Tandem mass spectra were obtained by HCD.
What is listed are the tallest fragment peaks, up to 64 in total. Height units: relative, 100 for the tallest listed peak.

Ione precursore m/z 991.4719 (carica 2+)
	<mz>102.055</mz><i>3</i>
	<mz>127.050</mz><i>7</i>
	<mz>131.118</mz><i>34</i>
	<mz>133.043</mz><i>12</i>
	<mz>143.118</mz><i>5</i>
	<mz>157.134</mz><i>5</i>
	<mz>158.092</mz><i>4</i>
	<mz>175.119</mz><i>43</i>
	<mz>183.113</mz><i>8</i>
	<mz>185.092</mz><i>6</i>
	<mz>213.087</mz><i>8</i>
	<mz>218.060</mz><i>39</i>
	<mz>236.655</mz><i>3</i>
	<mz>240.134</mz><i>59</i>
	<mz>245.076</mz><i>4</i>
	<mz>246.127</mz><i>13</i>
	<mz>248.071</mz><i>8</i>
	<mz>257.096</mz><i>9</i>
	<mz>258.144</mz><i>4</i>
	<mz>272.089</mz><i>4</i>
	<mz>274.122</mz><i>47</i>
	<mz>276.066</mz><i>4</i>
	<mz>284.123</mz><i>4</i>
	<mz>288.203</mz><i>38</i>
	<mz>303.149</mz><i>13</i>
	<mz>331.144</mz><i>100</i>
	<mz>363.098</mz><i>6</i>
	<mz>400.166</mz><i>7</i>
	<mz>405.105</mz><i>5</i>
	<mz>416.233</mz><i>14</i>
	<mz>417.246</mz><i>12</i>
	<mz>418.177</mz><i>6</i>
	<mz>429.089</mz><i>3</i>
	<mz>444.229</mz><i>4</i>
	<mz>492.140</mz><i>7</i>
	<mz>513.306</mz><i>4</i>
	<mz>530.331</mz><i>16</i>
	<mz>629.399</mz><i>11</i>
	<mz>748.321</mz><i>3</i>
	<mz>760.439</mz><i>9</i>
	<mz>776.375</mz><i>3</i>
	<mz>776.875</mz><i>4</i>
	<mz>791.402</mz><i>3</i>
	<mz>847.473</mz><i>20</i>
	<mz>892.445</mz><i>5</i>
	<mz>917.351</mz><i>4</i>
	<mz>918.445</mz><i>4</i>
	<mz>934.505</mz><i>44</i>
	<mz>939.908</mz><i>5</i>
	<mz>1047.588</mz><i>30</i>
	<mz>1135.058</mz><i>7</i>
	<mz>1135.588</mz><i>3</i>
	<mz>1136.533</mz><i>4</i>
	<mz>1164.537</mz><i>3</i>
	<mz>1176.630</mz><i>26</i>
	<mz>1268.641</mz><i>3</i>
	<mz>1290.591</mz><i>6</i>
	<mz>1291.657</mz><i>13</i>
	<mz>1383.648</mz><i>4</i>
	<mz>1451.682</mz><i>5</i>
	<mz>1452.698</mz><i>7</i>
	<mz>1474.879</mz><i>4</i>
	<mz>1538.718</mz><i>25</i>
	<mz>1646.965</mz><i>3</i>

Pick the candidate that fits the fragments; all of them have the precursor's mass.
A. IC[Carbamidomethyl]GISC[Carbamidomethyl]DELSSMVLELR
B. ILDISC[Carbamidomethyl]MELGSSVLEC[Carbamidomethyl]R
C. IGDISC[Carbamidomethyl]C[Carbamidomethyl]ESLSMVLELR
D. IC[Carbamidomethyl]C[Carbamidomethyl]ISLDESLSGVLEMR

Answer: A
Match counts for b and y ions: 16 for A, 1 for B, 9 for C and 3 for D.

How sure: firm
Peak annotations:
mz,ion
102.06,immonium E
133.04,immonium C(cam)
158.09,y1-NH3
175.12,y1
218.06,internal C[Carbamidomethyl]G
240.13,internal GIS-H2O
245.08,internal DE
246.13,a2
248.07,internal SC[Carbamidomethyl]
258.14,internal GIS
274.12,b2
276.07,internal C[Carbamidomethyl]D
288.20,y2
303.15,a3
331.14,b3
363.10,internal SC[Carbamidomethyl]D
405.11,internal C[Carbamidomethyl]DE
416.23,a4
417.25,y3
418.18,internal C[Carbamidomethyl]GIS
444.23,b4
492.14,internal SC[Carbamidomethyl]DE
513.31,y4-NH3
530.33,y4
629.40,y5
760.44,y6
847.47,y7
917.35,b8-H2O
934.51,y8
1047.59,y9
1176.63,y10
1291.66,y11
1451.68,y12
1538.72,y13